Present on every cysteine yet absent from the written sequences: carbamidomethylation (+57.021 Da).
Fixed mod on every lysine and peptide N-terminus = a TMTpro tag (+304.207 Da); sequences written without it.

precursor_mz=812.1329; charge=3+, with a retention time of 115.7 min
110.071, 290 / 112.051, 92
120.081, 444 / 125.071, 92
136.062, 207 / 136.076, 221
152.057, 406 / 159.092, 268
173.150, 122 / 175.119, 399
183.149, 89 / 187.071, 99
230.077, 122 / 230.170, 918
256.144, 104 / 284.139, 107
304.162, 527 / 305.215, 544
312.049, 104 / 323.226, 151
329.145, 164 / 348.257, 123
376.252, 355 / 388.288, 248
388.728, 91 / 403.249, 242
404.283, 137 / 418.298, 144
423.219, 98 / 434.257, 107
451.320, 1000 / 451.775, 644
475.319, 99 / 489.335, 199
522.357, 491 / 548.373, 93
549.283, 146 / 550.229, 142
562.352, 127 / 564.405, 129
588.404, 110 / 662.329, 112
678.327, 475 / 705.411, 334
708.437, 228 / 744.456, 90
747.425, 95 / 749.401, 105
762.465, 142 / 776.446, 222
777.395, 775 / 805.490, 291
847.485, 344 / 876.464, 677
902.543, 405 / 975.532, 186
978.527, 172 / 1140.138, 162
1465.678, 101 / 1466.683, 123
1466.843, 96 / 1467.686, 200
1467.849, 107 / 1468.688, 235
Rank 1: AITDAAMMAEELKK
Match probability: 98%
Mods: only the fixed ones | Molecular formula: C88[13C]21H187N19[15N]6O31S2 | Calculated mass: 2433.3793 Da | Explained intensity: 21% | Precursor neutral mass: 2433.377 Da | Order taken from the database: T3-D4, M8-K13
What each peak is:
- 305.22: cleaved tag
- 348.26: a1
- 376.25: b1
- 451.32: y1
- 489.34: b2
- 705.41: b4
- 776.45: b5
- 847.49: b6
- 978.53: b7

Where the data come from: The sample was prepared from Homo sapiens. The protease here was trypsin. How were the spectra acquired? On Orbitrap Exploris 480, using HCD.